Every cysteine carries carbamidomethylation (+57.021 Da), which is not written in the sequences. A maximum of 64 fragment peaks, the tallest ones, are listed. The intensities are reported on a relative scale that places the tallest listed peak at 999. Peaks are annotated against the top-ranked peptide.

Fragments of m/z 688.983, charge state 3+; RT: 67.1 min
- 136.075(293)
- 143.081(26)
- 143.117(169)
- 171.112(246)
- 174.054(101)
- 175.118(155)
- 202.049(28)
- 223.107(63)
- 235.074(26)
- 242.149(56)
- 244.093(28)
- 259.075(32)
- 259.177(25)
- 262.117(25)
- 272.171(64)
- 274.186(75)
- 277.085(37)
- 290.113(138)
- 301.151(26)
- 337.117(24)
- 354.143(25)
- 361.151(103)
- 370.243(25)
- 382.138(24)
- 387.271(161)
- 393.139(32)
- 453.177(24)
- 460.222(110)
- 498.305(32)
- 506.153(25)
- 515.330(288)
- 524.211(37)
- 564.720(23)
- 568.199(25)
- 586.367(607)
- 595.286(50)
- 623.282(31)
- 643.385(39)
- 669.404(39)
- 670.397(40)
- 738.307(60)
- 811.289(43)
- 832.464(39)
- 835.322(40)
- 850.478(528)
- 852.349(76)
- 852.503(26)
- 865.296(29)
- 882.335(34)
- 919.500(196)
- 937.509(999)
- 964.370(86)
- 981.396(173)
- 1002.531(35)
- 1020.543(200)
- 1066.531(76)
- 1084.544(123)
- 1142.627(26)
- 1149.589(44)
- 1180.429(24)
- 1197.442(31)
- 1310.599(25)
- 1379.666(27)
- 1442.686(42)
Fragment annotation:
m/z 136.08: immonium Y
m/z 143.08: int AA
m/z 143.12: a2
m/z 171.11: b2
m/z 175.12: y1
m/z 235.07: int M[+15.9949]S
m/z 242.15: b3
m/z 244.09: int NE
m/z 259.08: int EM[+15.9949]-H2O
m/z 262.12: int AW[+31.9898]-CO
m/z 274.19: y2
m/z 277.09: int EM[+15.9949]
m/z 290.11: int AW[+31.9898]
m/z 301.15: int TAQ
m/z 354.14: int W[+31.9898]Y-CO
m/z 361.15: int AAW[+31.9898]
m/z 370.24: y3-NH3
m/z 382.14: int W[+31.9898]Y
m/z 387.27: y3
m/z 393.14: int YDN
m/z 453.18: int AW[+31.9898]Y
m/z 460.22: b4
m/z 498.31: y4-NH3
m/z 506.15: int DNEM[+15.9949]
m/z 515.33: y4
m/z 524.21: int AAW[+31.9898]Y
m/z 586.37: y5
m/z 595.29: a5
m/z 623.28: b5
m/z 669.40: y6-H2O
m/z 738.31: b6
m/z 832.46: y7-H2O
m/z 835.32: b7-NH3
m/z 850.48: y7
m/z 852.35: b7
m/z 919.50: y8-H2O
m/z 937.51: y8
m/z 964.37: b8-NH3
m/z 981.40: b8
m/z 1020.54: y9-CH4SO
m/z 1066.53: y9-H2O
m/z 1084.54: y9
m/z 1149.59: y10-CH4SO
m/z 1197.44: b10-H2O
m/z 1310.60: y11-NH3
Proposed sequence: VAAW[+31.9898]YDNEM[+15.9949]SYTAQLVR
Posterior probability: 90%
Modified residues: dioxidation on W4 and oxidation on M9 | Elemental formula: C90H133N23O31S | Theoretical neutral mass: 2063.9259 Da | Matched intensity: 89% | Neutral mass: 2063.927 Da

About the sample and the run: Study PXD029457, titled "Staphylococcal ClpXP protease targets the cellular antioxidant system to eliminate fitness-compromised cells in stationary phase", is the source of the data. The biological material was derived from Staphylococcus aureus. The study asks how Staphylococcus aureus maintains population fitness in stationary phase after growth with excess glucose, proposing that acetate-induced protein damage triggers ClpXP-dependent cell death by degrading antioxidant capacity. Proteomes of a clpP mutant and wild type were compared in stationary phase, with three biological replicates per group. enzyme=trypsin. Spectra from Orbitrap Fusion Lumos.